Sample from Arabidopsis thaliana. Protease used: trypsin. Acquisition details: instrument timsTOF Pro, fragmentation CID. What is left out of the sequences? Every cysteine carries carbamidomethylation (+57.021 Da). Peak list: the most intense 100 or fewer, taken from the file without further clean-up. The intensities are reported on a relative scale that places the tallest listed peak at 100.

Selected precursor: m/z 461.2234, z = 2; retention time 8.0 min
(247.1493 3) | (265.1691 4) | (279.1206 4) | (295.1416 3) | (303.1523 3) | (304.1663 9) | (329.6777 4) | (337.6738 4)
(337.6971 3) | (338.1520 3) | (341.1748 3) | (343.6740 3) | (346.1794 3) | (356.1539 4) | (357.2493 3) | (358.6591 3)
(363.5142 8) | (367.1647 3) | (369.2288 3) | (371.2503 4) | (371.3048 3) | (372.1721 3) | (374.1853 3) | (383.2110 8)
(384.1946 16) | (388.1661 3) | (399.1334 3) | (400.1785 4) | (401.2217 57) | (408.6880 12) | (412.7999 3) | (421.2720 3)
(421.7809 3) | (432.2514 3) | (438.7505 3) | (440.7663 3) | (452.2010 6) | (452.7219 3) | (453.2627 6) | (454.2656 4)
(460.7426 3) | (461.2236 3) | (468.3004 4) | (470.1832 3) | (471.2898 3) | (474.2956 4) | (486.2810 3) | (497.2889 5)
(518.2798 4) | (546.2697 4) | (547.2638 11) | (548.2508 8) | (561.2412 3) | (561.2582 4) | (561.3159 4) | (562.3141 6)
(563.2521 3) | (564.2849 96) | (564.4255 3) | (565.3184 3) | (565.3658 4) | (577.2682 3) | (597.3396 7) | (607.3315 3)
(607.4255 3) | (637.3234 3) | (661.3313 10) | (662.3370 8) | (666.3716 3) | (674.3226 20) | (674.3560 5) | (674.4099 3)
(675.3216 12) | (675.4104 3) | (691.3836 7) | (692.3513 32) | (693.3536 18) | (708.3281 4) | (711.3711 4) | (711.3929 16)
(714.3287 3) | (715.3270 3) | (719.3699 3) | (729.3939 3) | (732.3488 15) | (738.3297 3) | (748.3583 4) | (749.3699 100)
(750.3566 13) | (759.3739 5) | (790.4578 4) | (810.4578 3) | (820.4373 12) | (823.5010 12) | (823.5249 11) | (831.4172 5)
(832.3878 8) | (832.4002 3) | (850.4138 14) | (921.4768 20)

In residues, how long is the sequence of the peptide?
8 amino acid residues.

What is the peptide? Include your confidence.
ATGQYPER, 0.99

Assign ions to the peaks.
304.1663 is y2, 401.2217 is y3, 564.2849 is y4, 692.3513 is y5, 749.3699 is y6, 850.4138 is y7, 383.2110 is y3-H2O, 384.1946 is y3-NH3, 546.2697 is y4-H2O, 547.2638 is y4-NH3, 337.6738 is y5-H2O++, 732.3488 is y6-NH3, 832.4002 is y7-H2O, 452.7219 is parent-NH3++, 693.3536 is y5 isotope

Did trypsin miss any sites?
Zero missed sites.